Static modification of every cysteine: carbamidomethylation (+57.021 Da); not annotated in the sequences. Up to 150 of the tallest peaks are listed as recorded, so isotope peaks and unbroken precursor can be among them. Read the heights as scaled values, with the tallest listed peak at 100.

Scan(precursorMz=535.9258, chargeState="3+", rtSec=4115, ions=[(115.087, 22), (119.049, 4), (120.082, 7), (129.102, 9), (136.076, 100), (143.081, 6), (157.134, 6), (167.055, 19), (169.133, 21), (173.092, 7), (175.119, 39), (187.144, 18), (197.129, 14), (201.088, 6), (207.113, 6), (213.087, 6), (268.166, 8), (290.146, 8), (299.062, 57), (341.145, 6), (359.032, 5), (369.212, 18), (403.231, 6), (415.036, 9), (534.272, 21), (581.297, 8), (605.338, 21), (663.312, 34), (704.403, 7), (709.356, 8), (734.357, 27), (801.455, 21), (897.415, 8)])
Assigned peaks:
136.076,Imm-Y
169.133,a2
173.092,int AT
175.119,y1
197.129,b2
201.088,int AE
213.087,int PD
268.166,b3
290.146,y2
341.145,int PDQ
369.212,b4
403.231,y3
534.272,y4
581.297,b6
663.312,y5
709.356,b7
734.357,y6
897.415,y7
Hits:
- PVATPDQYAEMLDR (confidence 99%)
PTMs: none
Formula: C69H108N18O24S
Mass error: +3.2 ppm
Share of listed intensity explained: 61%
Cleavages seen: 11 of 13
Precursor neutral mass: 1604.756 Da

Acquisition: Taxon: Microbacterium sp. Conditions of this sample: strain: HG3. The peptides result from digestion with trypsin. Spectra from Q Exactive HF.